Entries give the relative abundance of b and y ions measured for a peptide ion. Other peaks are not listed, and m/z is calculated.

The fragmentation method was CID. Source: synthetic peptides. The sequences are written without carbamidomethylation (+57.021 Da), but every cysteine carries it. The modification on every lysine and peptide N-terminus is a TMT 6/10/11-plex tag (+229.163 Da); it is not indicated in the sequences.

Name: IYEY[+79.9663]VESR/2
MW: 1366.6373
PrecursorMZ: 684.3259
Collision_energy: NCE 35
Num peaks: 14
262.151 460 y2
343.254 270 b1
391.194 30 y3
490.262 30 y4
506.318 130 b2
513.202 10 y7++
635.360 999 b3
733.292 150 y5
862.334 70 y6
878.390 130 b4
977.458 190 b5
1025.398 569 y7
1106.501 889 b6
1193.533 90 b7

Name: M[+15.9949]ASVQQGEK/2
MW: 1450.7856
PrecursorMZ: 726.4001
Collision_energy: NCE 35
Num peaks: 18
376.276 956 y1
377.206 428 b1
409.732 43 y5++
448.243 185 b2
459.266 29 y6++
505.318 200 y2
535.275 228 b3
562.340 757 y3
634.343 428 b4
690.398 642 y4
762.402 271 b5
818.457 671 y5
890.460 285 b6
917.525 528 y6
947.482 71 b7
1004.557 685 y7
1075.594 742 y8
1076.524 999 b8

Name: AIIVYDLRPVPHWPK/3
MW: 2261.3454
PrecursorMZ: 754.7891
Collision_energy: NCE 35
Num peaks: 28
301.207 30 b1
376.276 80 y1
414.291 40 b2
447.263 20 y5++
473.328 100 y2
527.375 50 b3
587.363 20 b8++
623.375 10 y8++
626.444 60 b4
635.890 10 b9++
659.408 40 y3
679.917 999 y9++
685.424 20 b10++
733.950 100 b11++
737.430 50 y10++
789.507 30 b5
796.467 10 y4
802.480 60 b12++
818.962 20 y11++
868.496 20 y12++
893.519 40 y5
895.519 60 b13++
904.534 340 b6
925.038 70 y13++
944.046 20 b14++
981.580 50 y14++
1017.618 30 b7
1089.641 30 y7

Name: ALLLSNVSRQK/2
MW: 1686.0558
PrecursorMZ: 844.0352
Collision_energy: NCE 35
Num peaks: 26
301.207 301 b1
376.276 999 y1
414.291 285 b2
480.793 32 y6++
504.334 174 y2
524.309 79 y7++
527.375 650 b3
580.851 63 y8++
592.372 159 b9++
637.393 174 y9++
640.460 428 b4
656.401 190 b10++
660.435 111 y3
693.935 285 y10++
727.492 270 b5
747.467 428 y4
846.536 48 y5
940.603 206 b7
960.579 143 y6
1027.635 95 b8
1047.611 507 y7
1160.695 476 y8
1183.736 222 b9
1273.779 317 y9
1311.795 523 b10
1386.863 285 y10

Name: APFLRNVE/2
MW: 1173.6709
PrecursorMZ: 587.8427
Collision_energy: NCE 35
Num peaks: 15
247.129 20 y2
301.207 400 b1
398.260 10 b2
407.760 290 b5++
437.743 30 y7++
464.782 529 b6++
514.316 659 b7++
517.273 60 y4
545.328 220 b3
630.357 70 y5
658.413 240 b4
777.425 30 y6
814.514 20 b5
874.478 999 y7
928.557 20 b6

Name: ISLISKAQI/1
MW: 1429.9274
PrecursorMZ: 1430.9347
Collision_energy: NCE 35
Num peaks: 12
430.286 40 b2
543.370 60 b3
656.454 150 b4
688.456 70 y4
743.486 70 b5
775.488 210 y5
888.572 70 y6
1001.656 80 y7
1088.688 330 y8
1100.744 549 b6
1171.781 739 b7
1299.840 999 b8

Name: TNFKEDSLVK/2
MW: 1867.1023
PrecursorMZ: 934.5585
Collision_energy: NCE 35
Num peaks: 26
331.218 40 b1
376.276 280 y1
445.261 20 b2
475.344 90 y2
539.818 20 b5++
588.428 50 y3
592.329 40 b3
597.332 200 b6++
638.897 30 y7++
640.848 40 b7++
675.460 989 y4
697.390 110 b8++
712.432 60 y8++
746.924 130 b9++
769.453 70 y9++
790.487 140 y5
919.530 90 y6
949.587 70 b4
1078.630 130 b5
1193.657 999 b6
1276.788 70 y7
1280.689 60 b7
1393.773 140 b8
1423.856 50 y8
1492.841 360 b9
1537.899 40 y9

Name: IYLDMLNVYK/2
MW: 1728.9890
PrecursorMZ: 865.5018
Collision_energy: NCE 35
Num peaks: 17
343.254 210 b1
376.276 210 y1
506.318 200 b2
539.339 380 y2
619.402 170 b3
638.407 110 y3
694.378 10 y9++
734.429 999 b4
752.450 320 y4
978.553 170 b6
996.575 529 y6
1092.596 150 b7
1111.602 240 y7
1191.665 220 b8
1224.686 160 y8
1354.728 140 b9
1387.749 350 y9

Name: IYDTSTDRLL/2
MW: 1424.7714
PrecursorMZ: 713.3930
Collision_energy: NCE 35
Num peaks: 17
245.186 10 y2
343.254 140 b1
401.287 300 y3
460.738 10 y8++
506.318 70 b2
516.314 30 y4
591.304 430 b8++
617.362 40 y5
621.345 999 b3
647.846 140 b9++
722.392 50 b4
805.441 919 y7
809.424 70 b5
910.472 50 b6
920.468 100 y8
1025.499 380 b7
1083.532 230 y9

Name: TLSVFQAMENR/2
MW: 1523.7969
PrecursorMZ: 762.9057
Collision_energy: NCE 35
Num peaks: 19
289.162 526 y2
331.218 447 b1
418.204 79 y3
444.302 447 b2
531.334 657 b3
549.245 131 y4
620.282 368 y5
630.402 815 b4
748.341 315 y6
777.471 447 b5
895.409 999 y7
905.529 736 b6
976.567 815 b7
994.477 394 y8
1081.510 973 y9
1107.607 394 b8
1194.594 815 y10
1236.650 762 b9
1350.693 289 b10

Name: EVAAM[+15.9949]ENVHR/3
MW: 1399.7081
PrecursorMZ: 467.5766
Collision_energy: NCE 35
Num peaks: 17
175.119 185 y1
263.148 74 y4++
312.178 333 y2
327.670 74 y5++
359.213 37 b1
401.187 222 y6++
411.246 259 y3
436.706 222 y7++
525.289 370 y4
529.318 518 b3
600.355 999 b4
613.805 370 b9++
654.332 444 y5
747.391 148 b5
801.367 37 y6
876.433 37 b6
1089.545 37 b8